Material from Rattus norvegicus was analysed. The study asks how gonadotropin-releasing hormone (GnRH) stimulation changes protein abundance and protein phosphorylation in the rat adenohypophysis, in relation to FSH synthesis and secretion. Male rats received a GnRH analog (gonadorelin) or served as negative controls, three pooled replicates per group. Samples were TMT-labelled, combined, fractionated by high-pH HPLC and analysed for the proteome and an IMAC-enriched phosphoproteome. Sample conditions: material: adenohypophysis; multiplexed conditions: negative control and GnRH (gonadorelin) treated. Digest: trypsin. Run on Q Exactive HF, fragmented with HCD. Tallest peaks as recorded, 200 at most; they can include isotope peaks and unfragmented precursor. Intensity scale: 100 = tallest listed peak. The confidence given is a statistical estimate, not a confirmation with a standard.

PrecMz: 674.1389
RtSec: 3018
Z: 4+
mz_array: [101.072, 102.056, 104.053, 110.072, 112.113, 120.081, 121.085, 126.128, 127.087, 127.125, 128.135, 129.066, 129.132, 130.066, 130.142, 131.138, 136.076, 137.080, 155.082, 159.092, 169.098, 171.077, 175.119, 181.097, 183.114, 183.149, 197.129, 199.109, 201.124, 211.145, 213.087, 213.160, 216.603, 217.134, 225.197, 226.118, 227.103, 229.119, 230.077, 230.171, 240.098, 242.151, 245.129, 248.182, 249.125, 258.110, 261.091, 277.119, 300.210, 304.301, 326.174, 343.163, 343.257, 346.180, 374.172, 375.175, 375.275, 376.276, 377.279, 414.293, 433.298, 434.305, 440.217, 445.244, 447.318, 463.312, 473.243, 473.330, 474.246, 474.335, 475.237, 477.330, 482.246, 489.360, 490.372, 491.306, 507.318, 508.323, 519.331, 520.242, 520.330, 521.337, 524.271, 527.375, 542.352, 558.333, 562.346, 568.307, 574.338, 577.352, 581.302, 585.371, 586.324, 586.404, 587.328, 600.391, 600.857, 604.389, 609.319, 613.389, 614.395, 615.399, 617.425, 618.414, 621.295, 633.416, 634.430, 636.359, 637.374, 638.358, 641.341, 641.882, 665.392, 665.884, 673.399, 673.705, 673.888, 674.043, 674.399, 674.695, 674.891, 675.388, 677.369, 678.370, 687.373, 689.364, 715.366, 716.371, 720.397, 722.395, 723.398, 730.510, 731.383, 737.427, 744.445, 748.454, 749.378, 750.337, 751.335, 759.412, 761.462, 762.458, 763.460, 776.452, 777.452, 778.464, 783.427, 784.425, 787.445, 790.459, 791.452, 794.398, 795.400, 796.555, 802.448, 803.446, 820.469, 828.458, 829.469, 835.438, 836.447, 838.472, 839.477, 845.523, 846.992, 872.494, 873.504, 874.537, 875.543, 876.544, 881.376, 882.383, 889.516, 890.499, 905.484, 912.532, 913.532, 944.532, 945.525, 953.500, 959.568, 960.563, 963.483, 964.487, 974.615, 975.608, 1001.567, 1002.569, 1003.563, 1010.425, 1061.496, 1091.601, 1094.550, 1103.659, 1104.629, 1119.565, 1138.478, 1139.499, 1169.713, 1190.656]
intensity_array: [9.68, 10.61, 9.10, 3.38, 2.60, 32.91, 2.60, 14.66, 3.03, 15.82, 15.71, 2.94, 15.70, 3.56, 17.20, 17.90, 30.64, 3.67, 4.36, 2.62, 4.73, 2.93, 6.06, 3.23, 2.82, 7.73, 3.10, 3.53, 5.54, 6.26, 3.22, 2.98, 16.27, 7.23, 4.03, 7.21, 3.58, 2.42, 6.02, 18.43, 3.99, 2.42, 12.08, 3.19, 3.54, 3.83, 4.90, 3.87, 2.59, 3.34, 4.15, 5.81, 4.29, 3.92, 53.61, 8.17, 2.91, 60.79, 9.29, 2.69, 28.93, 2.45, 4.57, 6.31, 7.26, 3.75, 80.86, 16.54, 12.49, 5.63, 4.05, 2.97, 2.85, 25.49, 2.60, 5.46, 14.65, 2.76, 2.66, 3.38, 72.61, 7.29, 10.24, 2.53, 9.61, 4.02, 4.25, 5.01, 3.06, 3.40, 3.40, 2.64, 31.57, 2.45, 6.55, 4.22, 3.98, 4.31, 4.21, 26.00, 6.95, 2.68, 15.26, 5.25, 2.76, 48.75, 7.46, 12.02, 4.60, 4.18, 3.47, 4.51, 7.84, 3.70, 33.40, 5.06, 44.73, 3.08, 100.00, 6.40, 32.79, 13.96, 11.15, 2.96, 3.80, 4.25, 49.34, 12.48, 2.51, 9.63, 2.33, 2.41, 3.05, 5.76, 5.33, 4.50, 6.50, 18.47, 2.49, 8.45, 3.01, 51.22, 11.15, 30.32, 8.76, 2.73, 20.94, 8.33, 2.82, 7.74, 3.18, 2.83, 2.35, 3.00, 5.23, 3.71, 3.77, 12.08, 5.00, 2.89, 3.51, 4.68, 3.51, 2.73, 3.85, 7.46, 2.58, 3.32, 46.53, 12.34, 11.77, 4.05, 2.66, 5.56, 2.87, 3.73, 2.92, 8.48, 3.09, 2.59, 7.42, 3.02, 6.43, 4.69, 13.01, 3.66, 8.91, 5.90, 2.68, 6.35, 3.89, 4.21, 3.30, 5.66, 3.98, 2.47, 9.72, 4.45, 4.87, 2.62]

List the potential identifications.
{"(+229.16)-LAQAYPAGPPTLDPINDLQLK(+229.16)": 0.99}

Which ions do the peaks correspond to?
376.276 (y1), 136.076 (immonium Y), 776.452 (b5), 613.389 (b4), 489.360 (y2), 230.171 (intact tag), 131.138 (reporter), 130.142 (reporter), 127.125 (reporter), 128.135 (reporter), 129.132 (reporter), 617.425 (y3), 126.128 (reporter), 101.072 (immonium Q), 542.352 (b3), 377.279 (y1+i), 1001.567 (b8), 777.452 (b5+i), 944.532 (b7), 959.568 (y6), 614.395 (b4+i), 1002.569 (b8+i), 1169.713 (y8), 838.472 (y13-NH3^2), 748.454 (a5), 343.257 (b1), 600.391 (y3-NH3), 846.992 (y13^2), 137.080 (immonium Y+i), 845.523 (y5), 414.293 (b2), 615.399 (b4+2i), 730.510 (y4)

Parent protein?
SKI2 subunit of superkiller complex (Skic2, A0ABK0KVJ4), residues 969 to 989; it is shared, with other genes numbering 1.

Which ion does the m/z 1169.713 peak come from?
The peak at m/z 1169.713 comes from y8, that is, the last 8 residues (PINDLQLK), charge 1+.

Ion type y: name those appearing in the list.
y1, y2, y3, y4, y5, y6, y8 and y13.

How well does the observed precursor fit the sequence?
Theoretical m/z 674.1374; mass error +2.2 ppm.